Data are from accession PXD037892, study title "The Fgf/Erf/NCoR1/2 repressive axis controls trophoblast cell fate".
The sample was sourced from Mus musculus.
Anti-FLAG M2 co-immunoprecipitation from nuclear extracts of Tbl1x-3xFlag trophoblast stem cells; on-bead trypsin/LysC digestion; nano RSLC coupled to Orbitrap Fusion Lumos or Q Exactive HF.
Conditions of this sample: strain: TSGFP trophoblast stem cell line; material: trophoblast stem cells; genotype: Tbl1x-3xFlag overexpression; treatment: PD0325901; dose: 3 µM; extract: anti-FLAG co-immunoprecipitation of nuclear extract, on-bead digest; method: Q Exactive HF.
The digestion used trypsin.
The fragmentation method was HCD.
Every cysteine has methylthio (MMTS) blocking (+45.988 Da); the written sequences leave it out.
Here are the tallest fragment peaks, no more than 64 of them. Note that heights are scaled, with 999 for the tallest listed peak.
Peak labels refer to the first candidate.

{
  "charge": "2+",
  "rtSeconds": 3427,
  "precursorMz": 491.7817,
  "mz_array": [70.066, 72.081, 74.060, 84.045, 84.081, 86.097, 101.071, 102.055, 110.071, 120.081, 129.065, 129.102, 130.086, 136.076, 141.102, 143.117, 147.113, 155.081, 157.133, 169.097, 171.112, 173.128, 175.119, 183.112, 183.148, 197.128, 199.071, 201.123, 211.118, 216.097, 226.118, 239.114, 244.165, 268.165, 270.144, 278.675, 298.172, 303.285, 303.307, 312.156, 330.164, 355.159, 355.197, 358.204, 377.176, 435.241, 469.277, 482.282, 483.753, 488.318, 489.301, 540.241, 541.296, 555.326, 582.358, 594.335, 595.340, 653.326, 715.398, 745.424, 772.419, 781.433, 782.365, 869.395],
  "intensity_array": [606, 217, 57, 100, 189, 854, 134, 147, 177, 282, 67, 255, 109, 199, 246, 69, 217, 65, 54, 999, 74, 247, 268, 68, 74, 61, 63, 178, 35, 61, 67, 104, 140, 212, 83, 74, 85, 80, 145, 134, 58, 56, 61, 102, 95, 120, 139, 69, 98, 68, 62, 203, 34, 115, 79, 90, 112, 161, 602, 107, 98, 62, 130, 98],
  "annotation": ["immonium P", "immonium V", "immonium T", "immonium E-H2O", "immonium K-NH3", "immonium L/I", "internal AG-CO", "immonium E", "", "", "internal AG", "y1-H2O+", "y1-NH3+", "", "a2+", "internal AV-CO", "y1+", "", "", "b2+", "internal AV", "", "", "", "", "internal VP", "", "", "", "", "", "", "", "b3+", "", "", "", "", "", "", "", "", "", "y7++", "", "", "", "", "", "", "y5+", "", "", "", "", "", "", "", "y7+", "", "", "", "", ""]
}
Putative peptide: PAVPETAGIK
Chance of being right: 45%